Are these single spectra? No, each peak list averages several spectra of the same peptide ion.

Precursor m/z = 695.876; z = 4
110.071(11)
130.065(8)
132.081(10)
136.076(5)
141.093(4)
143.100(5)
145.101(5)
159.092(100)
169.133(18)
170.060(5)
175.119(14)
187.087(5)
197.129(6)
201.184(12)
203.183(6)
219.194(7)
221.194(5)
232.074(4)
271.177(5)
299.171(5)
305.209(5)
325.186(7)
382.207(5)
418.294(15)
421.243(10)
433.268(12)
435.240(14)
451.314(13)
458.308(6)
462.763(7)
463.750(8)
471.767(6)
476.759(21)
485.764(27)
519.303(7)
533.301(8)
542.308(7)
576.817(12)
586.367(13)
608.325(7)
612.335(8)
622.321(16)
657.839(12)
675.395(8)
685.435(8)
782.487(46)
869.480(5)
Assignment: [iTRAQ8plex]-QIEGHTIC[Carbamidomethyl]ALGDAAAWPVQGLIR [0.99]
Modifications: an iTRAQ 8-plex tag on the N-terminus and carbamidomethylation on C8 | Molecular formula: C116[13C]7H198N35[15N]O35S | Share of listed intensity explained: 69% | Cleavages seen: 12 of 22 | Taxon: Arabidopsis thaliana | Order not fixed by the main ion series: I2-E3, G4-H5, L10-W16, G20-I22
Fragment ions: y1 (175.119), y4 (458.308), y5 (586.367), y6 (685.435), y7 (782.487), b1 (433.268), b3 (675.395), b5 (869.480), b5(2+) (435.240), b6(2+) (485.764), b7(2+) (542.308), b8(2+) (622.321), b9(2+) (657.839), y2-17 (271.177), b6-18(2+) (476.759), b7-18(2+) (533.301), internal PV-28 (169.133), internal PV (197.129), internal C[Carbamidomethyl]A (232.074), internal QGL (299.171), internal PVQ (325.186), internal PVQG (382.207), imm H (110.071), imm W (159.092), intact tag (305.209)

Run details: The sample was sourced from Arabidopsis thaliana. Frag. method: HCD.